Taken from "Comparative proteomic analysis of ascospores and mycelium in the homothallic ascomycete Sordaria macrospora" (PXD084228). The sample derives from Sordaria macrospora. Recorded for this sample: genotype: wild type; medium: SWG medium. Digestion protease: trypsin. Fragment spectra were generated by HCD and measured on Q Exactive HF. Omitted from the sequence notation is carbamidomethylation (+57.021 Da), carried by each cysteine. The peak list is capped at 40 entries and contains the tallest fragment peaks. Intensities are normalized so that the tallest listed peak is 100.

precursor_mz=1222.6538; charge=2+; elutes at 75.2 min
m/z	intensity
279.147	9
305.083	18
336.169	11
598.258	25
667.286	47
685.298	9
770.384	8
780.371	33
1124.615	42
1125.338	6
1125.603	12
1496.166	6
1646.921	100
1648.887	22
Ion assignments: y10 (1124.615), y15 (1646.921), b2 (279.147), b3 (336.169), b6 (685.298), b6-H2O (667.286), b7-H2O (780.371)
Possible peptides:
#1 (fo)-HLGFDSIPVNVIPVTQAQPVER (prob. 40%)